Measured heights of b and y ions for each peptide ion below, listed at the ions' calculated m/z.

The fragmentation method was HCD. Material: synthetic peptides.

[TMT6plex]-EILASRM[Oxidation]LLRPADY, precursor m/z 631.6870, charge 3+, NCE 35
182.081 56 y1
297.108 40 y2
359.213 56 b1
450.279 84 b6++
465.198 60 y4
472.297 92 b2
523.797 12 b7++
580.339 16 b8++
585.381 100 b3
621.299 36 y5
636.881 16 b9++
656.418 64 b4
734.383 40 y6
743.450 24 b5
763.458 8 b11++
847.467 32 y7
994.503 8 y8

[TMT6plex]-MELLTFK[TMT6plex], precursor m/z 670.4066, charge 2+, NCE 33
361.211 65 b1
376.276 59 y1
490.253 100 b2
523.344 50 y2
603.337 85 b3
624.392 93 y3
716.421 70 b4
737.476 66 y4
817.469 39 b5
850.560 47 y5
964.538 12 b6
979.603 37 y6

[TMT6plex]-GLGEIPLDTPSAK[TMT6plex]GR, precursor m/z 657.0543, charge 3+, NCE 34
175.119 2 y1
287.192 4 b1
400.276 4 b2
422.764 12 y6++
457.297 2 b3
473.288 100 y7++
586.340 21 b4
587.343 4 y9++
635.869 10 y10++
692.411 4 y11++
699.424 19 b5
844.520 4 y6
1024.588 10 b8
1270.732 2 y10

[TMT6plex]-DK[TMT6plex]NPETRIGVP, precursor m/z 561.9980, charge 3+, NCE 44
116.071 100 y1
215.139 5 y2
345.197 78 b1
351.731 15 b2++
408.753 80 b3++
457.279 10 b4++
521.800 70 b5++
541.346 8 y5
572.324 25 b6++
670.398 22 y10++
706.917 8 b8++
735.427 10 b9++
771.436 13 y7
816.498 7 b3
868.489 35 y8
982.532 6 y9

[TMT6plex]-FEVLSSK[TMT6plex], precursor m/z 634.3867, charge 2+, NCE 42
376.276 24 y1
377.239 38 b1
463.308 28 y2
506.281 100 b2
550.340 44 y3
605.350 56 b3
663.424 41 y4
718.434 35 b4
762.492 19 y5
805.466 14 b5
891.535 13 y6

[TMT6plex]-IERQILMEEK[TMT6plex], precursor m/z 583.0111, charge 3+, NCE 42
314.703 62 b3++
343.254 29 b1
376.276 100 y1
378.732 32 b4++
435.274 18 b5++
472.297 34 b2
491.816 20 b6++
505.318 50 y2
557.336 12 b7++
621.858 32 b8++
628.398 32 b3
634.361 57 y3
638.368 7 y8++
686.379 9 b9++
702.890 12 y9++
765.401 77 y4
869.541 11 b5
878.485 36 y5
991.570 12 y6
1113.665 7 b7
1119.628 7 y7

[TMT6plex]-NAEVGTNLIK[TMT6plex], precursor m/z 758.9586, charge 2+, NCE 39
344.213 51 b1
376.276 100 y1
415.250 33 b2
489.360 31 y2
544.293 82 b3
602.444 13 y3
643.361 29 b4
700.383 13 b5
716.487 11 y4
801.430 10 b6
817.534 7 y5
874.556 27 y6
915.473 26 b7
973.624 13 y7
1028.557 18 b8
1102.667 7 y8
1141.641 11 b9
1173.704 7 y9

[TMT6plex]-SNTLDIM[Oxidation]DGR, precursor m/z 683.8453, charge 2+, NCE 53
175.119 30 y1
232.140 100 y2
317.202 19 b1
347.167 7 y3
431.245 22 b2
532.293 21 b3
645.377 4 b4
760.404 17 b5